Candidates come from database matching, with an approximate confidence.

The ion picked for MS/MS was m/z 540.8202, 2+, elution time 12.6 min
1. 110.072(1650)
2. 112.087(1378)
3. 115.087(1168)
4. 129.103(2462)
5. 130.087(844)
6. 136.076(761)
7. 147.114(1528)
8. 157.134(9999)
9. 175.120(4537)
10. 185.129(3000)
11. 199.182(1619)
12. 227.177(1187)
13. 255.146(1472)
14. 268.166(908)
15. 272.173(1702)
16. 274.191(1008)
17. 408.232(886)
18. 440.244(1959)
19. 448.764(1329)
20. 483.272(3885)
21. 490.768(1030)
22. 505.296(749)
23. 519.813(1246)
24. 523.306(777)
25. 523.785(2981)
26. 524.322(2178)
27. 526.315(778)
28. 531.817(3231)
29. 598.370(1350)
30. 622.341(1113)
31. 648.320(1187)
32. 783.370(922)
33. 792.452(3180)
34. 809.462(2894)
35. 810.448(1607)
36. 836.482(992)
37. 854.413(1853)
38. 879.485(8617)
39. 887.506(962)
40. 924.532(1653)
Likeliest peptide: AISGLRPNPR, 99%
Modified residues: none; Formula: C46H81N17O13; Precursor error: +5.4 ppm; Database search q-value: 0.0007; Protein: NADH-quinone oxidoreductase subunit F (C3Y92_14360, A0A4P6HMC8); Position in protein: 183-192; Precursor neutral mass: 1079.626 Da; Residues whose order the peaks leave open: S3-R6, P7-N8
Marked peaks:
a2	157.13
y8-NH3	879.49
y1	175.12
y4	483.27
p-H2O++	531.82
b8-NH3	792.45
b2	185.13
b8	809.46
y8-NH3++	440.24
y2	272.17
y2-NH3	255.15
immonium R-NH3	112.09
b6	598.37
y8++	448.76
y5-NH3	622.34
y9++	505.30

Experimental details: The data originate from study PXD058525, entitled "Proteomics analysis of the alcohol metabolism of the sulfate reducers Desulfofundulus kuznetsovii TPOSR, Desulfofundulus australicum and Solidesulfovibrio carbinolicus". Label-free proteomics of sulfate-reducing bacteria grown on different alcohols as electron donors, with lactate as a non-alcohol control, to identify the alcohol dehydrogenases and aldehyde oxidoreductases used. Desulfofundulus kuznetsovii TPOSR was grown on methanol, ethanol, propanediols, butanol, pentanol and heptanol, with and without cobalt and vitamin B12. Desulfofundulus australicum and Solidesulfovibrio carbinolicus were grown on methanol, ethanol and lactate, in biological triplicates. The sample: material: cells; genotype: wild type; treatment: electron donor: methanol; dose: 20 mM; medium: sulfate basal medium with cobalt and vitamin B12; time: mid-exponential phase. The peptides result from digestion with trypsin. The fragmentation method was HCD, and the measurements were made on Orbitrap Exploris 480.